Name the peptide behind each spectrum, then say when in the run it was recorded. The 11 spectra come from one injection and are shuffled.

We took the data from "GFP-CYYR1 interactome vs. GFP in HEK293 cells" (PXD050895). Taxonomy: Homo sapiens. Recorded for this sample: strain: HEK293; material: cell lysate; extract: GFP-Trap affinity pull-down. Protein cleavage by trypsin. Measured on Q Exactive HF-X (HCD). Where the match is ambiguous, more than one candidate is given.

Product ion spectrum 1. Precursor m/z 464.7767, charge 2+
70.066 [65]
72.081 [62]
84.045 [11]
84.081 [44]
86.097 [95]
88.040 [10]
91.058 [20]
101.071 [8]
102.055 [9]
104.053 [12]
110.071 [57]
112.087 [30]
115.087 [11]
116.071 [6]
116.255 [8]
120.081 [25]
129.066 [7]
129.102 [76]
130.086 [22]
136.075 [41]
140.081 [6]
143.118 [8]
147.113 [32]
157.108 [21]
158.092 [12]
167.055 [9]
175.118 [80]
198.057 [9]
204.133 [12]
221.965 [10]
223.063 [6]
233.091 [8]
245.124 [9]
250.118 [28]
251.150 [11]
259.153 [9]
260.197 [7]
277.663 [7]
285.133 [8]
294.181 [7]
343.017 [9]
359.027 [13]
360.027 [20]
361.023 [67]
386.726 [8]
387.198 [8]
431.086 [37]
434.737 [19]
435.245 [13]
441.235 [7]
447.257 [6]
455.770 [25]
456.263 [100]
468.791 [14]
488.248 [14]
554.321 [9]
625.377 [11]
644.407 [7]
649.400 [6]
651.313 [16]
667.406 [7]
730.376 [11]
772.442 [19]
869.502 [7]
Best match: RFHLLSR
Match confidence: near certain
Lower-ranked matches: nothing close
Identified fragments:
86.097 immonium L/I
110.071 immonium H
112.087 immonium R-NH3
120.081 immonium F
157.108 y1-H2O+
158.092 y1-NH3+
175.118 y1+
245.124 y2-NH3+
277.663 b4++
386.726 y6++
441.235 b3+
455.770 parent-H2O++
456.263 parent-NH3++
554.321 b4+
625.377 y5+
667.406 b5+
772.442 y6+
Retention time: 25.6 min

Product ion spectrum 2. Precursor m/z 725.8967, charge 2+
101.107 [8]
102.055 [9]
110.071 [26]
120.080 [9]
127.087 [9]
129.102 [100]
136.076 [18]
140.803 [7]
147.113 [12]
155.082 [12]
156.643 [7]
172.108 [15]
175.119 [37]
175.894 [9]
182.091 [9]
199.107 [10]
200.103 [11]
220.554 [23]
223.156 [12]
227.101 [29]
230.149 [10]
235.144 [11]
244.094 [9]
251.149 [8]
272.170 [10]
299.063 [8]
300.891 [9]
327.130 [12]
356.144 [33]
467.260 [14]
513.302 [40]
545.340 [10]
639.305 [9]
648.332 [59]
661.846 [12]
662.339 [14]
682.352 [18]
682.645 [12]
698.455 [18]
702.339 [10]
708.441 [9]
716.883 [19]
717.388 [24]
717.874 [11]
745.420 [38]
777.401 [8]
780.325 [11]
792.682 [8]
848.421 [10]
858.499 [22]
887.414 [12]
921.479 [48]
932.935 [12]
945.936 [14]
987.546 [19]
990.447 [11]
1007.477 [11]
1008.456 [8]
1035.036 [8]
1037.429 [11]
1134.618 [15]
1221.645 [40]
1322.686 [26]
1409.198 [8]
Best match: KTSFEIAELKER
Match confidence: near certain
Lower-ranked matches: nothing close
Identified fragments:
101.107 a1+
102.055 immonium E
120.080 immonium F
175.119 y1+
230.149 b2+
545.340 y4+
661.846 y11++
716.883 parent-H2O++
717.388 parent-NH3++
745.420 y6+
858.499 y7+
987.546 y8+
1134.618 y9+
1221.645 y10+
1322.686 y11+
Retention time: 35.7 min

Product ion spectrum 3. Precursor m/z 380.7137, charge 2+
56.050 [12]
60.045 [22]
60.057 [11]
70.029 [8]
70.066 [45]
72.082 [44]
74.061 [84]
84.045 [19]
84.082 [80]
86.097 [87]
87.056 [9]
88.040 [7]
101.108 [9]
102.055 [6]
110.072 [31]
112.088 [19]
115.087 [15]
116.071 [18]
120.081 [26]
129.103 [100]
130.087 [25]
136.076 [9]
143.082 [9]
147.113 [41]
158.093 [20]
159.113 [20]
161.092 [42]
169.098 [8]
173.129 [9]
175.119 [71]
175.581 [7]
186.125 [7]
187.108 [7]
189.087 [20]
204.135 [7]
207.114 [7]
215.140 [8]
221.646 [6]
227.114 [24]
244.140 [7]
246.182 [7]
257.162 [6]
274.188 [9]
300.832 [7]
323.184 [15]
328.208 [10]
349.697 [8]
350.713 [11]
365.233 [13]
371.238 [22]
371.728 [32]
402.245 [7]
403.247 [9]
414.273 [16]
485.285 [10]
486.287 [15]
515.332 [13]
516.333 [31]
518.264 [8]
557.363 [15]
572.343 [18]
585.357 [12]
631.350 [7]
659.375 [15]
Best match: TSGTPAVK
Match confidence: near certain
Lower-ranked matches: nothing close
Identified fragments:
60.045 immonium S
70.066 immonium P
72.082 immonium V
74.061 a1+
84.082 immonium K-NH3
101.108 immonium K
129.103 y1-H2O+
130.087 y1-NH3+
147.113 y1+
161.092 a2+
189.087 b2+
246.182 y2+
414.273 y4+
572.343 y6+
659.375 y7+
Retention time: 17.5 min

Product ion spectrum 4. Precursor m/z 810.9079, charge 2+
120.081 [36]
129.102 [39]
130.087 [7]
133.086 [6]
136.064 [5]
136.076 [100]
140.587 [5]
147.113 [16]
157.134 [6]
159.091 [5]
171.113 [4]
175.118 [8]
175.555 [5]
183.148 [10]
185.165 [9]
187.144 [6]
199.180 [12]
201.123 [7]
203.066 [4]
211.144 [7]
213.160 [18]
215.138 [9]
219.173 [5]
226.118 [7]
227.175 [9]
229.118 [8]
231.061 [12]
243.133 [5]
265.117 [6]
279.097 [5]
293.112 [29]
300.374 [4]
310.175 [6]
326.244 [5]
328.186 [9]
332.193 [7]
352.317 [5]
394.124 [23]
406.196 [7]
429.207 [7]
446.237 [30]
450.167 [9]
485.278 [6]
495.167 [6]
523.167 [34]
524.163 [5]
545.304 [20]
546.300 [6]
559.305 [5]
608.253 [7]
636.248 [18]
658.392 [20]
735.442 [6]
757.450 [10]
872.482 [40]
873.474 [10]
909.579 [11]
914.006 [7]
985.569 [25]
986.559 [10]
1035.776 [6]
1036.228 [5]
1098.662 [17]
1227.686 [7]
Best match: DDYELIDVLVNNAK
Match confidence: near certain
Lower-ranked matches: nothing close
Identified fragments:
129.102 y1-H2O+
130.087 y1-NH3+
136.076 immonium Y
147.113 y1+
185.165 internal VL-CO
199.180 internal LI-CO
201.123 y2-NH3+
203.066 a2+
213.160 internal VL
215.138 internal EL-CO
227.175 internal LI
229.118 internal ID
231.061 b2+
243.133 internal EL
265.117 internal YE-CO
279.097 internal DY
293.112 internal YE
328.186 internal IDV
332.193 y3+
394.124 b3+
406.196 internal YEL
429.207 y4-NH3+
446.237 y4+
523.167 b4+
545.304 y5+
608.253 a5+
636.248 b5+
658.392 y6+
757.450 y7+
872.482 y8+
985.569 y9+
1098.662 y10+
1227.686 y11+
Retention time: 95.9 min

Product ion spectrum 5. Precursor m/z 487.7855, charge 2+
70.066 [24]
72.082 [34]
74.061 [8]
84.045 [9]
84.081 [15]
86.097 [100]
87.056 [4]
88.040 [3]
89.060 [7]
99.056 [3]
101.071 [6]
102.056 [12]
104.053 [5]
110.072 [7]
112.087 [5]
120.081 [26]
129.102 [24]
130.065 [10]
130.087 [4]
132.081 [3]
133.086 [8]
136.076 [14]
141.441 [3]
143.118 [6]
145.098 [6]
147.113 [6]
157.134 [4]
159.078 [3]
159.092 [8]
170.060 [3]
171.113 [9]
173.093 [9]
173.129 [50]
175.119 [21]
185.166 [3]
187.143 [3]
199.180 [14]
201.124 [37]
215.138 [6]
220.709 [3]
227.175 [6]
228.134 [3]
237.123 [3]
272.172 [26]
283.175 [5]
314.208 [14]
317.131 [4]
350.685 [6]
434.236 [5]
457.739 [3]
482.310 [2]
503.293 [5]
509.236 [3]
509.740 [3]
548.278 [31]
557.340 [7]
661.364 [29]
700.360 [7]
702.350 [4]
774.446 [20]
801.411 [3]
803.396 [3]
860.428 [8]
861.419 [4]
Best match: SLLINASTR
Match confidence: near certain
Lower-ranked matches: nothing close
Identified fragments:
74.061 immonium T
86.097 immonium L/I
87.056 immonium N
112.087 immonium R-NH3
159.078 internal AS
173.129 a2+
175.119 y1+
199.180 internal LL-CO
201.124 b2+
227.175 internal LL
228.134 internal IN
314.208 b3+
434.236 y4+
548.278 y5+
661.364 y6+
774.446 y7+
Retention time: 41.0 min

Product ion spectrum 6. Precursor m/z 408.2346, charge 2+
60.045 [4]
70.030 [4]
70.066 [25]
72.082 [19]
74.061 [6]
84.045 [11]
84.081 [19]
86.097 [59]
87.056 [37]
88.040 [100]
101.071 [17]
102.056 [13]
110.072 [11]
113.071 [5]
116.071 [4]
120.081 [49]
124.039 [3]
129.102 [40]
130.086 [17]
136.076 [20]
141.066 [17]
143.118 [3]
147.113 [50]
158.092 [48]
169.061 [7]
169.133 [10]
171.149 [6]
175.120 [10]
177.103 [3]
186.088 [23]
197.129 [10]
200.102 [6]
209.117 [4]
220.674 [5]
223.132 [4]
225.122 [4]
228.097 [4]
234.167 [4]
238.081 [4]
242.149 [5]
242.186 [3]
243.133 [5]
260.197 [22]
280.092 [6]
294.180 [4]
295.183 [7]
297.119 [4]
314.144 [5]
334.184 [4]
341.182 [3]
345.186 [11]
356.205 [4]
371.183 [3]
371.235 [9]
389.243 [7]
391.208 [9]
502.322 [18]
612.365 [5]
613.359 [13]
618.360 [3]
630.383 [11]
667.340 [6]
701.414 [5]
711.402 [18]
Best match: NAQLELK
Match confidence: near certain
Lower-ranked matches: nothing close
Identified fragments:
84.045 immonium E-H2O
84.081 immonium K-NH3
86.097 immonium L/I
87.056 a1+
101.071 immonium Q
102.056 immonium E
129.102 y1-H2O+
130.086 y1-NH3+
147.113 y1+
158.092 a2+
169.061 b2-NH3+
186.088 b2+
242.186 y2-H2O+
260.197 y2+
297.119 b3-NH3+
314.144 b3+
371.235 y3-H2O+
389.243 y3+
502.322 y4+
612.365 y5-H2O+
613.359 y5-NH3+
630.383 y5+
701.414 y6+
Retention time: 28.5 min

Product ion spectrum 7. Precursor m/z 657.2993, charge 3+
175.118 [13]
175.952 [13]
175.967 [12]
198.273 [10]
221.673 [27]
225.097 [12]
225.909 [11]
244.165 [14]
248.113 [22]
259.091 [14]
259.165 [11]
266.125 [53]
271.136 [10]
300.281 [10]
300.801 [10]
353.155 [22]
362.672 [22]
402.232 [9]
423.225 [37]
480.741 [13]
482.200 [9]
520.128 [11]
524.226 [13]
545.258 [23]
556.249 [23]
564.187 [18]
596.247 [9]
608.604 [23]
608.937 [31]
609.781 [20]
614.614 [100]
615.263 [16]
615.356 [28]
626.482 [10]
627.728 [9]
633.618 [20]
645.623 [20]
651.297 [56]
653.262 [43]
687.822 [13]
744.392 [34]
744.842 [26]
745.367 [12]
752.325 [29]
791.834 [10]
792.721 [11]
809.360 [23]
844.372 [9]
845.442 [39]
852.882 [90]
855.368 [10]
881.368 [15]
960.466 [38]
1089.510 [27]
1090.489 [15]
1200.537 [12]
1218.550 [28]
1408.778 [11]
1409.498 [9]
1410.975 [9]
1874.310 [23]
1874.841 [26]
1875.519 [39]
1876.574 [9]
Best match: AGHSENGVEEDTEGRTGPK
Match confidence: near certain
Lower-ranked matches: nothing close
Identified fragments:
225.097 internal HS
244.165 y2+
248.113 b3-H2O+
259.091 internal EE
266.125 b3+
353.155 b4+
402.232 y4+
423.225 y8++
480.741 y9++
482.200 b5+
545.258 y10++
596.247 b6+
609.781 y11++
614.614 y17+++
615.356 y6+
633.618 y18+++
651.297 parent-H2O+++
653.262 b7+
687.822 y13++
744.392 y7+
744.842 y14++
752.325 b8+
809.360 y15++
844.372 y16-NH3++
845.442 y8+
852.882 y16++
881.368 b9+
960.466 y9+
1089.510 y10+
1200.537 y11-H2O+
1218.550 y11+
Retention time: 18.7 min

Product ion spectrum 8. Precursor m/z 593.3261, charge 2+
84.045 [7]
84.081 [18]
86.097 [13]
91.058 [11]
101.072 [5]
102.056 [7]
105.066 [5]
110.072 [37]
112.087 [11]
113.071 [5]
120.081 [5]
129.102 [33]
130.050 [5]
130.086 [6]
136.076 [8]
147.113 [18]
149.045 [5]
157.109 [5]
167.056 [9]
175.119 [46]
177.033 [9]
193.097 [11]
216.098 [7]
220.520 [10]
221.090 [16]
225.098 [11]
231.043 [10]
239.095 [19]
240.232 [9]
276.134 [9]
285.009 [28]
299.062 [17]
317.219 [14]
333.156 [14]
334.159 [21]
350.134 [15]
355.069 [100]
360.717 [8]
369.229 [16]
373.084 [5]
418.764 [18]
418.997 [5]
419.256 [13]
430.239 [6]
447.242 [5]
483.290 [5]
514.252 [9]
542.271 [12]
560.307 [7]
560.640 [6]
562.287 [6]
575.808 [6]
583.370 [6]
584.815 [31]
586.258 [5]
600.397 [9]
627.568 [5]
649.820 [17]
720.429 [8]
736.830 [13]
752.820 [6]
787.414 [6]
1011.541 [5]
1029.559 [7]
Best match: GYEVHGIVRR
Match confidence: near certain
Lower-ranked matches: nothing close
Identified fragments:
84.045 immonium E-H2O
86.097 immonium L/I
102.056 immonium E
110.072 immonium H
112.087 immonium R-NH3
136.076 immonium Y
157.109 y1-H2O+
175.119 y1+
193.097 a2+
221.090 b2+
350.134 b3+
360.717 y6-NH3++
369.229 y6++
418.764 y7++
483.290 y8++
583.370 y5-NH3+
584.815 parent-NH3++
586.258 b5+
600.397 y5+
720.429 y6-NH3+
1011.541 b9+
Retention time: 23.9 min

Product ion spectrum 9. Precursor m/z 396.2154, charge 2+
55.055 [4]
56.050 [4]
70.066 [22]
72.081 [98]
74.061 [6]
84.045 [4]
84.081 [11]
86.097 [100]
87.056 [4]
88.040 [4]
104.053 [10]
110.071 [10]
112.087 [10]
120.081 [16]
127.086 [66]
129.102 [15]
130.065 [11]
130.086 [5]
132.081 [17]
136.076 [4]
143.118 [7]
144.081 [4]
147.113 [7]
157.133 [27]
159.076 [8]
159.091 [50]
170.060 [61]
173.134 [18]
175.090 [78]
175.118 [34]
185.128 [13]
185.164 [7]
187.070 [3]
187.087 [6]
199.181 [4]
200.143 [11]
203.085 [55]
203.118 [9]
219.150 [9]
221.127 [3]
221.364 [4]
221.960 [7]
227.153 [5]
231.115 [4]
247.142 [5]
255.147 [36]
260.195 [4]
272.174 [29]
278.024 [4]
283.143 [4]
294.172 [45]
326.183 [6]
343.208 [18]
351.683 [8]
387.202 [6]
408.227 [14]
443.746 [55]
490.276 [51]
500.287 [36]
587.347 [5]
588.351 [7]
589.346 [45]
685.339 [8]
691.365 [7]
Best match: AMVFAPR
Match confidence: near certain
Lower-ranked matches: nothing close
Identified fragments:
70.066 immonium P
72.081 immonium V
104.053 immonium M
112.087 immonium R-NH3
120.081 immonium F
175.090 a2+
175.118 y1+
203.085 b2+
219.150 internal VF-CO
231.115 internal MV
247.142 internal VF
255.147 y2-NH3+
272.174 y2+
326.183 y3-NH3+
343.208 y3+
490.276 y4+
589.346 y5+
Retention time: 39.4 min

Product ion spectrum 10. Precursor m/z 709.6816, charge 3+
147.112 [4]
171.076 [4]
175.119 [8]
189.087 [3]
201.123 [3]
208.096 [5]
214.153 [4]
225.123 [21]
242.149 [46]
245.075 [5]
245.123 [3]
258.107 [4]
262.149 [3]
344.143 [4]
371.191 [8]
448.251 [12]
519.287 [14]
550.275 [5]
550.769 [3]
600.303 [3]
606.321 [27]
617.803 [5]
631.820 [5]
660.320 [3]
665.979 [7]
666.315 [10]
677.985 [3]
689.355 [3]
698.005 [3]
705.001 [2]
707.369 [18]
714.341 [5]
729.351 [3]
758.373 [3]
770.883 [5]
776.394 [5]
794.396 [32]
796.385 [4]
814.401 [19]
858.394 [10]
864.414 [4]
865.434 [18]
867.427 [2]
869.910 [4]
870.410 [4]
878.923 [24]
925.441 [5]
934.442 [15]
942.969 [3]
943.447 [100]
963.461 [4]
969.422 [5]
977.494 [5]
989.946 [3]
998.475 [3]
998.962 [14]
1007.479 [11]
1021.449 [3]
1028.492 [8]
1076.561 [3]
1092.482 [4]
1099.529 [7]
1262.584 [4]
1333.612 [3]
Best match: LQEESLRQDYASTSASVSR
Match confidence: near certain
Lower-ranked matches: nothing close
Identified fragments:
171.076 internal ST-H2O
175.119 y1+
189.087 internal ST
201.123 internal SL
214.153 a2+
225.123 b2-NH3+
242.149 b2+
245.123 y2-NH3+
258.107 internal QE
262.149 y2+
371.191 b3+
448.251 y4+
519.287 y5+
550.275 b9++
606.321 y6+
689.355 y7-H2O+
707.369 y7+
714.341 y13++
770.883 y14++
776.394 y8-H2O+
794.396 y8+
814.401 y15++
865.434 y9+
869.910 y16-H2O++
870.410 y16-NH3++
878.923 y16++
934.442 y17-H2O++
943.447 y17++
998.475 y18-H2O++
998.962 y18-NH3++
1007.479 y18++
1028.492 y10+
1099.529 b9+
1262.584 b10+
Retention time: 40.3 min

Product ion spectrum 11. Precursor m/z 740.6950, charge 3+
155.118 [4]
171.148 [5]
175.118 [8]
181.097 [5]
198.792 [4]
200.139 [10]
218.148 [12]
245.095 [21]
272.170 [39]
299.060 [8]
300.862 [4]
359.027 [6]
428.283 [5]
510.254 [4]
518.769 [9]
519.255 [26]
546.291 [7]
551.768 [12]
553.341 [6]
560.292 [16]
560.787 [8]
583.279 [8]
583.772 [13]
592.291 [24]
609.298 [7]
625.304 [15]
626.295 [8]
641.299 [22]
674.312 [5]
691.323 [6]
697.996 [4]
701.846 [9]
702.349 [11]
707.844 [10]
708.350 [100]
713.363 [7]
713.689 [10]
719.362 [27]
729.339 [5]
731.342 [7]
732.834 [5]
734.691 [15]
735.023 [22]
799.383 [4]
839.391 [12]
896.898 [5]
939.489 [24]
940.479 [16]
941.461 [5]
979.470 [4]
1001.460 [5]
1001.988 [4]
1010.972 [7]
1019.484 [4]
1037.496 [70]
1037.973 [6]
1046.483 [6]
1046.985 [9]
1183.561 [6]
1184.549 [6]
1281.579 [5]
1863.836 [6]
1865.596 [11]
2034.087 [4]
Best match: KAGPAKEQEPM(ox)PTVDSHEPR
Match confidence: near certain
Lower-ranked matches: nothing close
Identified fragments:
175.118 y1+
200.139 b2+
245.095 internal PM(ox)
272.170 y2+
510.254 b10-NH3++
518.769 b10++
519.255 y9++
553.341 b6+
583.279 b11-H2O++
583.772 b11-NH3++
592.291 b11++
609.298 y11-CH4SO++
625.304 y5+
641.299 y11++
674.312 y18+++
697.996 y19+++
719.362 parent-CH4SO+++
734.691 parent-H2O+++
735.023 parent-NH3+++
839.391 y7+
939.489 b9+
1001.988 y18-H2O++
1010.972 y18++
1019.484 y9-H2O+
1037.496 y9+
1037.973 y19-NH3++
1046.483 y19++
1046.985 y19++ 13C
1183.561 b11+
1184.549 y10+
1281.579 y11+
Retention time: 20.9 min